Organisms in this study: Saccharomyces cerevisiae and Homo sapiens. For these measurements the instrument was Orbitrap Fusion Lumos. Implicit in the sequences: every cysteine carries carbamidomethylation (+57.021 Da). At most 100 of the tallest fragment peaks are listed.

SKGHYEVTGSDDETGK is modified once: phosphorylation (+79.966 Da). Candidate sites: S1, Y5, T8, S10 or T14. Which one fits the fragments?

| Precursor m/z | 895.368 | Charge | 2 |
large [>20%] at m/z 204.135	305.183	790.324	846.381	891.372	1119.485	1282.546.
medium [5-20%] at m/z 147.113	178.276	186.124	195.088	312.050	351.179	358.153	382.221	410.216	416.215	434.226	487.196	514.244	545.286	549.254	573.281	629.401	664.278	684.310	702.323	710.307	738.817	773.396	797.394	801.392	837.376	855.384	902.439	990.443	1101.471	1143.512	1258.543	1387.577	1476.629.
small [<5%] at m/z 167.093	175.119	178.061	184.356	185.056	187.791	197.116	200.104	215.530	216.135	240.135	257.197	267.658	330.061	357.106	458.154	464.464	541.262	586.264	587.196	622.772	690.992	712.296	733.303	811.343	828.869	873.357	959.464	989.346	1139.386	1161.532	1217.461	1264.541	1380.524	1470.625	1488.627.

The modification sits at S10, so the peptide is SKGHYEVTGS[+79.9663]DDETGK. The evidence from b(8) at 902.439 and b(9) at 959.464 fits S10 and not T8. The ions y(3) at 305.183, y(4) at 434.226 and y(5) at 549.254 fit S10 and not T14. ion(s): b(5) at 573.281, b(6) at 702.323 and b(7) at 801.392 | fits: S10 | does not fit: Y5.

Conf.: 0.99
Labelled peaks: 147.113 -> y(1) +K | 204.135 -> y(2) +G | 305.183 -> y(3) +T | 434.226 -> y(4) +E | 549.254 -> y(5) +D | 664.278 -> y(6) +D | 989.346 -> y(9) +TGS[+79.9663] | 1217.461 -> y(11) +EV | 1380.524 -> y(12) +Y | 216.135 -> b(2) +SK | 410.216 -> b(4) +GH | 573.281 -> b(5) +Y | 702.323 -> b(6) +E | 801.392 -> b(7) +V | 902.439 -> b(8) +T | 959.464 -> b(9) +G | 186.124 -> y(2)-H2O | 416.215 -> y(4)-H2O | 733.303 -> y(7)-H3PO4 | 790.324 -> y(8)-H3PO4 | 891.372 -> y(9)-H3PO4 | 990.443 -> y(10)-H3PO4 | 1119.485 -> y(11)-H3PO4 | 1282.546 -> y(12)-H3PO4 | 710.307 -> y(13)-H3PO4++ | 1476.629 -> y(14)-H3PO4 | 738.817 -> y(14)-H3PO4++ | 684.310 -> b(6)-H2O | 1143.512 -> b(11)-H3PO4 | 1258.543 -> b(12)-H3PO4 | 1387.577 -> b(13)-H3PO4 | 1488.627 -> b(14)-H3PO4 | 382.221 -> a(4) | 545.286 -> a(5) | 773.396 -> a(7) | 846.381 -> prec-H3PO4++ | 167.093 -> internal GH-CO | 195.088 -> internal GH | 358.153 -> internal GHY | 487.196 -> internal GHYE